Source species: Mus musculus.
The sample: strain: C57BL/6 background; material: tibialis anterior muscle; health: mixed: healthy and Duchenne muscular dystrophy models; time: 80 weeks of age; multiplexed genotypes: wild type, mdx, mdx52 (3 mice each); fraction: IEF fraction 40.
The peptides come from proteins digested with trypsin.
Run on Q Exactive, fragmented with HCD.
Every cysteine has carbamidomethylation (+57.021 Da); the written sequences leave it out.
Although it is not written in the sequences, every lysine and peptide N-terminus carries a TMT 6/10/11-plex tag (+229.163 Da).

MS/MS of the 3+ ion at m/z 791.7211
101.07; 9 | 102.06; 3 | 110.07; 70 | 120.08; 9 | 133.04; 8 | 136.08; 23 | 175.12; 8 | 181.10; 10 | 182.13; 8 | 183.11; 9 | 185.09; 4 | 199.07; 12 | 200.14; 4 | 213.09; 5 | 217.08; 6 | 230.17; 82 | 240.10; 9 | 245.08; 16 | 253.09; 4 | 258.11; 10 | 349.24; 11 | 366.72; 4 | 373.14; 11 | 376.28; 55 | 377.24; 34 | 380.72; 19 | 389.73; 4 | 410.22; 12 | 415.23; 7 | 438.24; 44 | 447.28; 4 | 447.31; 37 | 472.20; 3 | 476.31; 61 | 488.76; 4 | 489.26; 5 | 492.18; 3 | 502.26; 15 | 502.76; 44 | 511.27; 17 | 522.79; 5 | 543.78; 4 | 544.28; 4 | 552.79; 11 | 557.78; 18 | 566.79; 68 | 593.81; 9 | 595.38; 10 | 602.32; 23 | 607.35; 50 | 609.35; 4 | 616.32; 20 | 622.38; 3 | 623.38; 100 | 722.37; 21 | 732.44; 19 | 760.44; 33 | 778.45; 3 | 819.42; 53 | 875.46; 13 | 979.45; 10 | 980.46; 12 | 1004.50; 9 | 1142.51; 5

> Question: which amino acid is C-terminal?
K (lysine).

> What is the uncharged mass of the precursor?
2372.141 Da, from (m/z − 1.00728) × 3.

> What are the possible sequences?
FVFHN[Deamidated]EQVYCPDCAK
ID confidence: almost certain, 99%

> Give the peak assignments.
[(376.28, "y1 +K"), (447.31, "y2 +A"), (607.35, "y3 +C"), (722.37, "y4 +D"), (819.42, "y5 +P"), (410.22, "y5++"), (979.45, "y6 +C"), (1142.51, "y7 +Y"), (377.24, "b1 +F"), (476.31, "b2 +V"), (623.38, "b3 +F"), (760.44, "b4 +H"), (380.72, "b4++"), (875.46, "b5 +N[Deamidated]"), (438.24, "b5++"), (1004.50, "b6 +E"), (502.76, "b6++"), (566.79, "b7++ +Q"), (616.32, "b8++ +V"), (557.78, "b7-H2O++"), (349.24, "a1"), (595.38, "a3"), (732.44, "a4"), (185.09, "internal-PD-CO"), (213.09, "internal-PD"), (217.08, "internal-N[Deamidated]E-CO"), (240.10, "internal-EQ-H2O"), (245.08, "internal-N[Deamidated]E"), (253.09, "internal-HN[Deamidated]"), (258.11, "internal-EQ"), (373.14, "internal-N[Deamidated]EQ"), (472.20, "internal-N[Deamidated]EQV"), (101.07, "imm. Q"), (102.06, "imm. E"), (110.07, "imm. H"), (120.08, "imm. F"), (133.04, "imm. C(cam)"), (136.08, "imm. Y"), (230.17, "intact tag"), (980.46, "y6 isotope")]